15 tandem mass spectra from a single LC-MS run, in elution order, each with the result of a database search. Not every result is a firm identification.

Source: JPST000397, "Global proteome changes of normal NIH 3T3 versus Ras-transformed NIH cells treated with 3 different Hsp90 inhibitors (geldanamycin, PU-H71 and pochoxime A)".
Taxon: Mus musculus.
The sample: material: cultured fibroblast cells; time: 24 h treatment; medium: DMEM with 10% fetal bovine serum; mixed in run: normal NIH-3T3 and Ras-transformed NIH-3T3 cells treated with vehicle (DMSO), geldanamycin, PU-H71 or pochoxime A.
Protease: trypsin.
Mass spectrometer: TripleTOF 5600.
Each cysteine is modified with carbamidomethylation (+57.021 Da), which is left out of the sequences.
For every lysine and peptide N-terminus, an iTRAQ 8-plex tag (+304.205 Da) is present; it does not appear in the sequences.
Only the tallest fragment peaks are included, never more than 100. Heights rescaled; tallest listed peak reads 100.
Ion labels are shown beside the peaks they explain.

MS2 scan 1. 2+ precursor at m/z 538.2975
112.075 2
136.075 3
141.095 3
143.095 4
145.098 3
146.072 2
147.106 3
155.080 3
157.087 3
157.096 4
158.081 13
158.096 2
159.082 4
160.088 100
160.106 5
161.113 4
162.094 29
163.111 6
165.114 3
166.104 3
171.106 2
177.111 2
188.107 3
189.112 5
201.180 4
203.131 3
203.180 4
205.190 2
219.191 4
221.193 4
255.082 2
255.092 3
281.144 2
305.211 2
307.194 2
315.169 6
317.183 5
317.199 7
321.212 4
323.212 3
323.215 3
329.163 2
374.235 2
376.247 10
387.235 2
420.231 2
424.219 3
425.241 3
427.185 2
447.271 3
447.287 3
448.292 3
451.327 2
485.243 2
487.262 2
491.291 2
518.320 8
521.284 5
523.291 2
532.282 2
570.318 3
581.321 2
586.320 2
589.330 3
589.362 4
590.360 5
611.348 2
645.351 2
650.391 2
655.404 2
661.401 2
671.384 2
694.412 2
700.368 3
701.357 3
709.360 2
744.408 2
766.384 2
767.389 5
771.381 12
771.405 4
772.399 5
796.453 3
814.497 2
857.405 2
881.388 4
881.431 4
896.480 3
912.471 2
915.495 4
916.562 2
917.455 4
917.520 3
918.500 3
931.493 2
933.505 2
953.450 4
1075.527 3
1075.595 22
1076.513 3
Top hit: no peptide assigned

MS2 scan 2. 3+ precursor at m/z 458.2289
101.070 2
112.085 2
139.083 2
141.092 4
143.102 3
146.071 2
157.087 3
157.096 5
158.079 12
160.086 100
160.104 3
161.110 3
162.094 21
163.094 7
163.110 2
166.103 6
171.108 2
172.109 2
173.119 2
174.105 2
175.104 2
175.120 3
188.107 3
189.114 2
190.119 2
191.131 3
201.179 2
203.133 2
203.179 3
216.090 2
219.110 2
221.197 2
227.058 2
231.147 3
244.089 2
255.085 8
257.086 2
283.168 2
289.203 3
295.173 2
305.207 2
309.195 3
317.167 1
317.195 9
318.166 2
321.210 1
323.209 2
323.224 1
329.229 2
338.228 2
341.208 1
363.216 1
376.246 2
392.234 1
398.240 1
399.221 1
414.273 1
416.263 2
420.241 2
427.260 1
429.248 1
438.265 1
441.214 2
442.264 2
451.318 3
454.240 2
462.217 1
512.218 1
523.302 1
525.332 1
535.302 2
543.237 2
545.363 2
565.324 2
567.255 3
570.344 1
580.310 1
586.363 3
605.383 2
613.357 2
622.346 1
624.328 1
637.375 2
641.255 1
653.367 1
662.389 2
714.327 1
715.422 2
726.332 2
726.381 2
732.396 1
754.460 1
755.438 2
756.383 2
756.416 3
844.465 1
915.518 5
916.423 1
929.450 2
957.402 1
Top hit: unidentified

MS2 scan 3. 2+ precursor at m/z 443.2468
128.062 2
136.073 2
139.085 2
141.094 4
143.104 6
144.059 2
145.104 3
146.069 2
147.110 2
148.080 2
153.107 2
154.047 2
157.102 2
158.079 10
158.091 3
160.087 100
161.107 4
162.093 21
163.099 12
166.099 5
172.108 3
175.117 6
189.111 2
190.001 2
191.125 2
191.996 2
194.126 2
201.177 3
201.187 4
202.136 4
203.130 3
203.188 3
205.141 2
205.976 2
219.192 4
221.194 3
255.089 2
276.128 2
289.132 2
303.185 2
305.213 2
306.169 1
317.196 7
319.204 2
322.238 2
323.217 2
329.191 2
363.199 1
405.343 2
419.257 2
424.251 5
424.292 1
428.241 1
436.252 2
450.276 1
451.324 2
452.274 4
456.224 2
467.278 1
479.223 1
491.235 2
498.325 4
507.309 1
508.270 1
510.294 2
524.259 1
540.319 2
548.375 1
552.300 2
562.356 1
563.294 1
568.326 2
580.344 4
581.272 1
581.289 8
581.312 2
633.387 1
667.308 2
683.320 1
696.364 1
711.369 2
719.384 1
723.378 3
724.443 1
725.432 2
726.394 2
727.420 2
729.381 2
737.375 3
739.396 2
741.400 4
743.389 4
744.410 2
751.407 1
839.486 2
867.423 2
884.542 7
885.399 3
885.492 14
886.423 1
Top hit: unknown

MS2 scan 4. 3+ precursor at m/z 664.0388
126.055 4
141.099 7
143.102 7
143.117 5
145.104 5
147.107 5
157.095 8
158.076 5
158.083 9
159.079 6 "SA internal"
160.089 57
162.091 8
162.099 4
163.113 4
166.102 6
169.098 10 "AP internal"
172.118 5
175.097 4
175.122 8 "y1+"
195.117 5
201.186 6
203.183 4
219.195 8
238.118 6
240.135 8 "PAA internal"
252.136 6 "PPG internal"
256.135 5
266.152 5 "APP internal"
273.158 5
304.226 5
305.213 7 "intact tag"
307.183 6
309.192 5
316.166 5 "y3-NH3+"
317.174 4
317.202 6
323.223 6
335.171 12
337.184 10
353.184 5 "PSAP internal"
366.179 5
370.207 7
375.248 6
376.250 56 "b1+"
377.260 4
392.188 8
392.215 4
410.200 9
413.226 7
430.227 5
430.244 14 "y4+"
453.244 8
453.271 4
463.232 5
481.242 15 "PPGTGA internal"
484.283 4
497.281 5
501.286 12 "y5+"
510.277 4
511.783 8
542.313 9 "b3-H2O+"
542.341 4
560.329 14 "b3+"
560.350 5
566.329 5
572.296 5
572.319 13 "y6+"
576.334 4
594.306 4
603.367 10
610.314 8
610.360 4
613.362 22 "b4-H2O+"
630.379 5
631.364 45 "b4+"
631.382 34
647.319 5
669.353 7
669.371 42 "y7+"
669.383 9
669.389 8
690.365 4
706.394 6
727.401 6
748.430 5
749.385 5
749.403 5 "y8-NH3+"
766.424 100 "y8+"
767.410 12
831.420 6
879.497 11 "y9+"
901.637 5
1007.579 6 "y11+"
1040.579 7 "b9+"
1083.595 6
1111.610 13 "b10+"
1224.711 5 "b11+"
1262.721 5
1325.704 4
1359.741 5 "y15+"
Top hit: APSAPPGTGALPPAAPTGR (prob. 0.99)

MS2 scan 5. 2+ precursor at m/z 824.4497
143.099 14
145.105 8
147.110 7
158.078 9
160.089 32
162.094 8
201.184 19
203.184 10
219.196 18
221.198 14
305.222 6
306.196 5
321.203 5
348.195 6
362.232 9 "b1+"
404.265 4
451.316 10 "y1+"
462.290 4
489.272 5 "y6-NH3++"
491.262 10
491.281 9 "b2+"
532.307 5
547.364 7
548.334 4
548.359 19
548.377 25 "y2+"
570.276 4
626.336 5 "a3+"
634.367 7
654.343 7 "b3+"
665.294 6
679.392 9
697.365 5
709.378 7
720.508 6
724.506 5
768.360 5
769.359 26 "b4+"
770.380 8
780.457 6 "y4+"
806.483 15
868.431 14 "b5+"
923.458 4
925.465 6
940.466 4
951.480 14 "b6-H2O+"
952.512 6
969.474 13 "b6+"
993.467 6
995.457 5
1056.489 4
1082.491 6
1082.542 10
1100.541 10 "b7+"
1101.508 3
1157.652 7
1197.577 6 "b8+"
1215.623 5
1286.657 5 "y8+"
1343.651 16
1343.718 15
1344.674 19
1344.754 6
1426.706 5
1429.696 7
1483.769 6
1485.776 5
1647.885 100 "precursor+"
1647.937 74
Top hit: GEYDVTMPK (prob. 0.99)

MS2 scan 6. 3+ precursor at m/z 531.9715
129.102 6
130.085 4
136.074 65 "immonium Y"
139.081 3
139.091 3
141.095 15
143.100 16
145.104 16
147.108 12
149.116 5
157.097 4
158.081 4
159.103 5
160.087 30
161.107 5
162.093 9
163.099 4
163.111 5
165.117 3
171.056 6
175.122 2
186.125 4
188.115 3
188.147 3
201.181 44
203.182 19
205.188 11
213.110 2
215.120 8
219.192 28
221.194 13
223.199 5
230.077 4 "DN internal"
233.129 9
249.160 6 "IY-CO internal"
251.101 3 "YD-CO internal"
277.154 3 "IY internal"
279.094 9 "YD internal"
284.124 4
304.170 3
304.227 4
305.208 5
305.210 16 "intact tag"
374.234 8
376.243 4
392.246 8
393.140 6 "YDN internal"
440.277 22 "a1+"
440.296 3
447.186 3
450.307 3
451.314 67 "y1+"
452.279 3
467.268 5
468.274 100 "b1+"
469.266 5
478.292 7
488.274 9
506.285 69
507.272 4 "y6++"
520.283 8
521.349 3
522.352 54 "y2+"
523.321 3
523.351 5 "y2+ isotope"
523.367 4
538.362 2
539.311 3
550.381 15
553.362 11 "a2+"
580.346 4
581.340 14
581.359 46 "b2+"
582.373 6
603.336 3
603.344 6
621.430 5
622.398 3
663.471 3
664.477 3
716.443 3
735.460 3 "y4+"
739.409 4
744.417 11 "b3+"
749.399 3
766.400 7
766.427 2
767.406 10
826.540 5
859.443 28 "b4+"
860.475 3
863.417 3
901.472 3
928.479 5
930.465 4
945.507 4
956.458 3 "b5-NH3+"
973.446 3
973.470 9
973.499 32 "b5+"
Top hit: YIYDNVAK (prob. 0.99)

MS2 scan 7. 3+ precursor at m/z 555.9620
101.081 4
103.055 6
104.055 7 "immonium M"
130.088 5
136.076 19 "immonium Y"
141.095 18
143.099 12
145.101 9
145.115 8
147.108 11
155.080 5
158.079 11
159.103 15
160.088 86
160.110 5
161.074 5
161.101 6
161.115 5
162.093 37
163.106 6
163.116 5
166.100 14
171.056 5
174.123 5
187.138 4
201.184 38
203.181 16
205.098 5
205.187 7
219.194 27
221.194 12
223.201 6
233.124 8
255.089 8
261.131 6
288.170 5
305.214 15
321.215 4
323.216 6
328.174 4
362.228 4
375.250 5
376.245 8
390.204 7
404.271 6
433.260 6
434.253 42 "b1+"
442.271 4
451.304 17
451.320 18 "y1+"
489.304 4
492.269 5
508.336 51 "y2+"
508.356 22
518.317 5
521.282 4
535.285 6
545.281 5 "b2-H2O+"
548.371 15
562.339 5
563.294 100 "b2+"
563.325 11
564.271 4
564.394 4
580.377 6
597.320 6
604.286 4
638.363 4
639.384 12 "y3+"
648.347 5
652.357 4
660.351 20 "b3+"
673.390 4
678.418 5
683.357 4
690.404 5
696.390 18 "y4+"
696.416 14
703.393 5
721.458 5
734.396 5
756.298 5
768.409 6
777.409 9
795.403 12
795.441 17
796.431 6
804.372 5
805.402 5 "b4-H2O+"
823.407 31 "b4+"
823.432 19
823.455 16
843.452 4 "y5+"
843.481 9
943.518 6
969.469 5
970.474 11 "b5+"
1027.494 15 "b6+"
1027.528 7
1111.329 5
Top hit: EEPYFGMGK (prob. 0.99)

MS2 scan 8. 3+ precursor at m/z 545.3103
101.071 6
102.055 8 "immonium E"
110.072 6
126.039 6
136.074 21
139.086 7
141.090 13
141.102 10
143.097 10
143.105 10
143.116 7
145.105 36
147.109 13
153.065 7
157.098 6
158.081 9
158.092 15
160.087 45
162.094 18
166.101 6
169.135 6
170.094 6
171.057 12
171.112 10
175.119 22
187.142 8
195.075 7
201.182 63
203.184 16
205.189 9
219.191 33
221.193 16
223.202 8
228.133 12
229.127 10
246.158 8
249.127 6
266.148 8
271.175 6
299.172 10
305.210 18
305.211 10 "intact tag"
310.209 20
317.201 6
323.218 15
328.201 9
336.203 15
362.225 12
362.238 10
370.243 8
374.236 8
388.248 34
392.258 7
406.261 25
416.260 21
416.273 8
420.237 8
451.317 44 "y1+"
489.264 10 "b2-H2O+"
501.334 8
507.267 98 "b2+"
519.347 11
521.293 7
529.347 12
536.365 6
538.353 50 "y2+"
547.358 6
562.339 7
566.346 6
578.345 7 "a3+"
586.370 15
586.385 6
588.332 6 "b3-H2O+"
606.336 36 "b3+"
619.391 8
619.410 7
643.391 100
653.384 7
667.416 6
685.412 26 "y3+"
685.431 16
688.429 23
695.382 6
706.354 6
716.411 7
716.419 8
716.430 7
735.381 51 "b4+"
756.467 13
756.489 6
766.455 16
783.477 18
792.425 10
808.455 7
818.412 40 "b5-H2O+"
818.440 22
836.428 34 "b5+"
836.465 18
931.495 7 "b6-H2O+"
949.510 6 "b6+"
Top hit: SDVETIFSK (prob. 0.95)

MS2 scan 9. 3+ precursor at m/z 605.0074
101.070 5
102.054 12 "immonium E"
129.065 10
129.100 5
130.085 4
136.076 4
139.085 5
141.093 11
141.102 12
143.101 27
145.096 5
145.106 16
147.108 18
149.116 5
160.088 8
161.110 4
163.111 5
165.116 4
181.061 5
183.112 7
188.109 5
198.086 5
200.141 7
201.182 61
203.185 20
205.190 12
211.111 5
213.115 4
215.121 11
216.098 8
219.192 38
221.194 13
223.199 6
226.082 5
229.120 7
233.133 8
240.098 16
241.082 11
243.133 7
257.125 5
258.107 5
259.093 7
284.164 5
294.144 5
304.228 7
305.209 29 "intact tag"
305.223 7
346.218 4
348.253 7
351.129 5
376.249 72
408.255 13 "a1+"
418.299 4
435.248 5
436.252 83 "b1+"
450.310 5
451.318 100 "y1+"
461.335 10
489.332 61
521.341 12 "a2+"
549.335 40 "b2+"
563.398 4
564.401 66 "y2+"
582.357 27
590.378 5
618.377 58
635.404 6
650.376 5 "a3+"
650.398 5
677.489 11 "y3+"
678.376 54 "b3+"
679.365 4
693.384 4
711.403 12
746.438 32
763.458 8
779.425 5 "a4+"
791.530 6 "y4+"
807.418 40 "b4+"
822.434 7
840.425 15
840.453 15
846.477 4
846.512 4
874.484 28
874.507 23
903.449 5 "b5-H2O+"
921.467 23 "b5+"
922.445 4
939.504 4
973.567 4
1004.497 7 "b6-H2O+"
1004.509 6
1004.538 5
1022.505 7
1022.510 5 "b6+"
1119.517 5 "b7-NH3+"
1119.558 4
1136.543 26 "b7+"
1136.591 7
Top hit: MLEENTNILK (prob. 0.90)
Probable second peptide in the scan: ALEQQVEEMK/3 at m/z 605.01, with 489.332 b2+, 582.357 y2+, 618.377 b3+, 711.403 y3+, 746.438 b4+, 939.504 y5+

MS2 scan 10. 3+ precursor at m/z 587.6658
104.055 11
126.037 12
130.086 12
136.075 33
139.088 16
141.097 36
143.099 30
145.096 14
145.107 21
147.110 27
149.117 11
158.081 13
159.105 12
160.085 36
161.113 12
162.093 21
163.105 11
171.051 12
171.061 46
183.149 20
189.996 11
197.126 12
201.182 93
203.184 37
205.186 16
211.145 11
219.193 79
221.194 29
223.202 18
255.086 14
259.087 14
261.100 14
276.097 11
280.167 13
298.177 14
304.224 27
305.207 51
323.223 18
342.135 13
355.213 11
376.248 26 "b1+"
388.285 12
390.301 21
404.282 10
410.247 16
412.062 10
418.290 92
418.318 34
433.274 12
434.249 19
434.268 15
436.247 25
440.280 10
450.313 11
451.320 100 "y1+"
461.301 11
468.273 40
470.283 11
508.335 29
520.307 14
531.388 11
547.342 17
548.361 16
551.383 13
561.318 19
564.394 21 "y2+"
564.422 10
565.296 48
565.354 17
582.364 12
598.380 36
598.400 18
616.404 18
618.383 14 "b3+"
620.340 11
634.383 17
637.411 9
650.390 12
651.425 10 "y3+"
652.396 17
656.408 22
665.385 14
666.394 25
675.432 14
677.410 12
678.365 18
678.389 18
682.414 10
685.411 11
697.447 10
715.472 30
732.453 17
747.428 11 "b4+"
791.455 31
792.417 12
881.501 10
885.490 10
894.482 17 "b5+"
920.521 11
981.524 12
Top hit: AIEEFESSLK (prob. 0.90)

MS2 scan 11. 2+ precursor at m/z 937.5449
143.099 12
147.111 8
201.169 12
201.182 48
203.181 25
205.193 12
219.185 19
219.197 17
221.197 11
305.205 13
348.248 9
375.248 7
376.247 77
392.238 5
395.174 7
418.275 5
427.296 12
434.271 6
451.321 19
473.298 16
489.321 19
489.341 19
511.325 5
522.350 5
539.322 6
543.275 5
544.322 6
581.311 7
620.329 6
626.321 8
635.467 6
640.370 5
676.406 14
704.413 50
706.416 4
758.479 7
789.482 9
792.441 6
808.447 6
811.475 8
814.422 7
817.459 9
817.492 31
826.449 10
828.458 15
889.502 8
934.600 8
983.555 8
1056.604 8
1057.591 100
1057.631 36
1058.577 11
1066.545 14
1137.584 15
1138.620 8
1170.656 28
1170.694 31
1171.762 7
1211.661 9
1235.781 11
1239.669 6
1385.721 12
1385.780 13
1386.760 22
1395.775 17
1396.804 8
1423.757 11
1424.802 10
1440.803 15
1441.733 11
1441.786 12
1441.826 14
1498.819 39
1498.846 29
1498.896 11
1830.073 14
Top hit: no confident match

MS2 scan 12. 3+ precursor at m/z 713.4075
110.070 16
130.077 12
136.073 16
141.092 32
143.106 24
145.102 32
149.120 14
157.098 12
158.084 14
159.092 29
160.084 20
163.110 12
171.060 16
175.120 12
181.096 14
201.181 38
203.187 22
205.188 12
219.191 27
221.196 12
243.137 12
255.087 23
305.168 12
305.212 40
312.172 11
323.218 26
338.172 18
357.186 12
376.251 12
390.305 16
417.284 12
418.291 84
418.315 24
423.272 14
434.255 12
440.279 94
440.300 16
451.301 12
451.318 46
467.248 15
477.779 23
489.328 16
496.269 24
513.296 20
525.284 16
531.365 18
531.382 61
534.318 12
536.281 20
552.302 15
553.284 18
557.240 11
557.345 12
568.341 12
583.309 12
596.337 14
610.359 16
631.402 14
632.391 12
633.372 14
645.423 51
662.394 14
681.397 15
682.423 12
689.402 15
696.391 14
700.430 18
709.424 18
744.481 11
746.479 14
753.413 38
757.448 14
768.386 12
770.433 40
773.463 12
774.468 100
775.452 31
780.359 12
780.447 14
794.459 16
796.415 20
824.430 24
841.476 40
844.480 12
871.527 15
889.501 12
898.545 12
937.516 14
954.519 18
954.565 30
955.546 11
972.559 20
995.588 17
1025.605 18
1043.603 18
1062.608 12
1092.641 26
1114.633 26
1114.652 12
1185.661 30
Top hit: none found

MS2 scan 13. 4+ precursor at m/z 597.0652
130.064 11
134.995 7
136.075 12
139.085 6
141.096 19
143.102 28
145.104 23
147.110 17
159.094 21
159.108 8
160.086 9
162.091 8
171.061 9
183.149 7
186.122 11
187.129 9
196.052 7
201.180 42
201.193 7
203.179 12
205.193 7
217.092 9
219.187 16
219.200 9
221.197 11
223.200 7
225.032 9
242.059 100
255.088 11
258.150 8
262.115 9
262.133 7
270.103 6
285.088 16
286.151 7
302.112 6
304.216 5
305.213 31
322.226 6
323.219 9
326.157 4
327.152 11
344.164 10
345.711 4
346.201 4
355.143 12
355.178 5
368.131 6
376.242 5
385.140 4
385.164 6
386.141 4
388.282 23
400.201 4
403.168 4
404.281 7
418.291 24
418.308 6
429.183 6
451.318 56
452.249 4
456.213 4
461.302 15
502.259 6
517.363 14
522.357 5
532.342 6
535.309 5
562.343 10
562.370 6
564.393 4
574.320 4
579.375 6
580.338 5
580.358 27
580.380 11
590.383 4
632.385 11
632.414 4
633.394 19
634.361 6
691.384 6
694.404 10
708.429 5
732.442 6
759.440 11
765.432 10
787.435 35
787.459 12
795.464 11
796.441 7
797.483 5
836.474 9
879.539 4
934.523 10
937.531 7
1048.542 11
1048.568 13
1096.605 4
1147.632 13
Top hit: unknown

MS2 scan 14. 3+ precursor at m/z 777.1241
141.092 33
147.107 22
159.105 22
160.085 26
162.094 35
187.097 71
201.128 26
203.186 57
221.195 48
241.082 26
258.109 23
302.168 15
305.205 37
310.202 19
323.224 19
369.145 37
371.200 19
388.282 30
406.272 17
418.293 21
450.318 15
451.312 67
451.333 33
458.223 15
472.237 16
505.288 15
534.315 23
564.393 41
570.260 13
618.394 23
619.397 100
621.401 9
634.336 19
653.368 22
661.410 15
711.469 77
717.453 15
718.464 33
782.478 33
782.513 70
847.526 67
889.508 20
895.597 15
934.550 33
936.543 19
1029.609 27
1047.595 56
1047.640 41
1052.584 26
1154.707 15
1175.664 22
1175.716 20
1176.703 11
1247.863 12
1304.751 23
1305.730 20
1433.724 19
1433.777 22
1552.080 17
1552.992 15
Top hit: no peptide assigned

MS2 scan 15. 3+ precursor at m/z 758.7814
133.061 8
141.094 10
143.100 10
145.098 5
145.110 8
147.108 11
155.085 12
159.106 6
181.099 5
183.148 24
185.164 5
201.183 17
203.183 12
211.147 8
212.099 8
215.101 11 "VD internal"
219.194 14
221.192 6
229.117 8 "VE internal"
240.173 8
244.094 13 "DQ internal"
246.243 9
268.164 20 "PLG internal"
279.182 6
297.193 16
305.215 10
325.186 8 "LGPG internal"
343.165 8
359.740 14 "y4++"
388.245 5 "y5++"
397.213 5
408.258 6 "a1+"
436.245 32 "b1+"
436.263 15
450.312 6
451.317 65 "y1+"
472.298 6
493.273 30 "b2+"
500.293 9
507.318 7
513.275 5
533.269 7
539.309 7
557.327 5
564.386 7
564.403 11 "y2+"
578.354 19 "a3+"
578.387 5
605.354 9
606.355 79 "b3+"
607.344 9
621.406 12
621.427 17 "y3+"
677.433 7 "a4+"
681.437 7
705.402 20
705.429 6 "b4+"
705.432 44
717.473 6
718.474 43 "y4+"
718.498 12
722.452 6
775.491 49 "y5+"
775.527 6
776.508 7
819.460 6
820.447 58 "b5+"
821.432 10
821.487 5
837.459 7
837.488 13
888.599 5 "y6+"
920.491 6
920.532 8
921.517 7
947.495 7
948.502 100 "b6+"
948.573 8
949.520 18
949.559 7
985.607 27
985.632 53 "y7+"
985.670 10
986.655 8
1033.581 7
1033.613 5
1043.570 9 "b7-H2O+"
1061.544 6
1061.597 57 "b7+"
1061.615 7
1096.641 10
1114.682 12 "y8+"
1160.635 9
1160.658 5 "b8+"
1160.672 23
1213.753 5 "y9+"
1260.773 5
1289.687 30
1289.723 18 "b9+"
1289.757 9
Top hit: MGLVDQLVEPLGPGIK (prob. 0.99)